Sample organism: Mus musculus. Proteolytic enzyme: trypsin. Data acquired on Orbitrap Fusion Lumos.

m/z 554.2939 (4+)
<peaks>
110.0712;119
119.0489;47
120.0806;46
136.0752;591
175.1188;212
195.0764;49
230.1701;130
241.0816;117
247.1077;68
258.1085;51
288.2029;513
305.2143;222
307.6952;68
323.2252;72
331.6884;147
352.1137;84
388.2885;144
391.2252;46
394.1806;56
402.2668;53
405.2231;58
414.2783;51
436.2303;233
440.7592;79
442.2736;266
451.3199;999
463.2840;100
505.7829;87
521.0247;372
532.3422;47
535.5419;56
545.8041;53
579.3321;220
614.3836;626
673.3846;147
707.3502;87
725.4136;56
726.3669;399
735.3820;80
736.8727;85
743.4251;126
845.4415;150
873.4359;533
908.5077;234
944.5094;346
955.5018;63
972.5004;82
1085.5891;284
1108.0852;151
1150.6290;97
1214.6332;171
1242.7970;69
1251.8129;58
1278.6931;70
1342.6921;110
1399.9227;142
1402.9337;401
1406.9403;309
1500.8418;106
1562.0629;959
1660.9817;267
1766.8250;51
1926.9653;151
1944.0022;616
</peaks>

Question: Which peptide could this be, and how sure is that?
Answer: [TMTpro]-HHM[Oxidation]FVLEQEEYK[TMTpro]
ID confidence: almost certain, 98%

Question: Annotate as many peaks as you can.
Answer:
- immonium H, 110.0712
- immonium F, 120.0806
- immonium Y, 136.0752
- whole tag, 305.2143
- y2^2, 307.6952
- internal M[Oxidation]FV, 394.1806
- a1, 414.2783
- b1, 442.2736
- y1, 451.3199
- b2, 579.3321
- y2, 614.3836
- y3-H2O, 725.4136
- b3, 726.3669
- y3, 743.4251
- a4, 845.4415
- b4, 873.4359
- b5-CH4SO, 908.5077
- a5, 944.5094
- b5, 972.5004
- b6, 1085.5891
- b7-CH4SO, 1150.6290
- b7, 1214.6332
- b8-CH4SO, 1278.6931
- b8, 1342.6921

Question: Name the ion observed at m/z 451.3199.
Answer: m/z 451.3199 = y1; the last residue (K), charge 1+.

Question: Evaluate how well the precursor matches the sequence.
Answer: +1.3 ppm, based on a calculated m/z of 554.2932.

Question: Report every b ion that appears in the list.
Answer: b1, b2, b3, b4, b5, b6, b7 and b8.

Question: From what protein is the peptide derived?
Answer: Myosin-2 (Myh2, G3UW82), residues 494 to 505 (other genes whose proteins hold it: 7).